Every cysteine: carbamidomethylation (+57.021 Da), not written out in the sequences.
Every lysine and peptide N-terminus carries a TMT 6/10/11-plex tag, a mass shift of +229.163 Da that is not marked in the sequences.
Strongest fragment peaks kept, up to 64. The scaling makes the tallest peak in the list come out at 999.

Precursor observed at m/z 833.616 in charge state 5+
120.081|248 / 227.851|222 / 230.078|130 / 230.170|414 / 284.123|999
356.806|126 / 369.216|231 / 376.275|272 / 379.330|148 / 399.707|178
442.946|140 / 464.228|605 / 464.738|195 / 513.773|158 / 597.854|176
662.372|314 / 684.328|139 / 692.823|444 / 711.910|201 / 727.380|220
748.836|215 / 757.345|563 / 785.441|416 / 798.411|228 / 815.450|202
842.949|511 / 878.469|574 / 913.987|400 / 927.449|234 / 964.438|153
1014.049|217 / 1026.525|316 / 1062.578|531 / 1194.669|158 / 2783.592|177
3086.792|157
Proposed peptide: SHCIAEVENDEMPADLPSLAADFVESKDVCK - high, 99%
Calculated monoisotopic mass: 4163.0470 Da
Explained intensity: 86%
Cleavages seen: 17 of 30
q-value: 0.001
Source protein: Albumin (ALB, P02768)
Position in protein: 311-341
Order taken from the database: S1-I4, E8-D10, M12-D15, S18-L19, S26-C30
Assigned peaks:
m/z 284.123: internal-PAD
m/z 464.228: b6++
m/z 878.469: y11++
m/z 757.345: b11++
m/z 1062.578: y15++
m/z 842.949: y10++
m/z 692.823: b10++
m/z 785.441: y9++
m/z 230.170: tag ion
m/z 913.987: y12++
m/z 1026.525: b7
m/z 662.372: y7++
m/z 376.275: y1
m/z 120.081: imm. F
m/z 927.449: b6
m/z 369.216: internal-PSLA
m/z 798.411: b5
m/z 727.380: b4
m/z 1014.049: y14++
m/z 748.836: b11-NH3++
m/z 711.910: y8++
m/z 399.707: b5++
m/z 597.854: y6++
m/z 513.773: b7++
m/z 1194.669: y6
m/z 964.438: b15++
m/z 230.078: internal-ND

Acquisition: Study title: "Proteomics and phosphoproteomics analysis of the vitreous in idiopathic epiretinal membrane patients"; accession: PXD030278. The biological material was derived from Homo sapiens. Experimental condition: material: vitreous humor. Digestion enzyme: trypsin. The peptide ions were fragmented by HCD; the mass spectrometer was Orbitrap Exploris 480.